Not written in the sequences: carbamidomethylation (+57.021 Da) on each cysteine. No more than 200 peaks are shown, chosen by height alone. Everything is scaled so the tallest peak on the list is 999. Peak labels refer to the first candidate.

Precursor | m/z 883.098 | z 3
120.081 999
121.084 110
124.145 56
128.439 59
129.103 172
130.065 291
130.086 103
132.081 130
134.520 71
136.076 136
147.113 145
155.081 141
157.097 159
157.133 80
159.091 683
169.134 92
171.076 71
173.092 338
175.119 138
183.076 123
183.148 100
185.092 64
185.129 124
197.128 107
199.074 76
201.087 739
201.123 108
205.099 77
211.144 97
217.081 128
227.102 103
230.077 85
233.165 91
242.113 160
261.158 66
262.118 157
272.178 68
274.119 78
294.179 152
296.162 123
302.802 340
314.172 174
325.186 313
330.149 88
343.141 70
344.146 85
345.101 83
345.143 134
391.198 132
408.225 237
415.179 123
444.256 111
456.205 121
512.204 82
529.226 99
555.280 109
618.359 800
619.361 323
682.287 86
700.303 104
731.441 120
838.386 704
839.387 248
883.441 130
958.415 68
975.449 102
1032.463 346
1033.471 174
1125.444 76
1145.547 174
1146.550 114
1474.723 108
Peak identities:
175.12	y_1 +R
838.39	y_7
975.45	y_8 +H
1032.46	y_9 +G
1145.55	y_10 +L
1474.72	y_13 +ESL
201.09	b_2 +EA
314.17	b_3 +L
958.42	y_8-NH3
183.08	b_2-H2O
296.16	b_3-H2O
173.09	a_2
344.15	internal-DDL
415.18	internal-DDLA
120.08	imm F
136.08	imm Y
121.08	imm F iso1
839.39	y_7 iso1
1033.47	y_9 iso1
1146.55	y_10 iso1
First choice: EALFNDDLALAESLLGHPYSVCGR (90%)
Mods: only the fixed ones
Calculated mass: 2646.2748 Da
Share of listed intensity explained: 40%
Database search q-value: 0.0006
Neutral mass: 2646.272 Da
Residues whose order the peaks leave open: E1-A2, F4-A11, E12-L14, P18-G23

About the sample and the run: The study covers Candida albicans and Proteus mirabilis HI4320. Proteolysis: trypsin. Spectra were acquired on Q Exactive HF.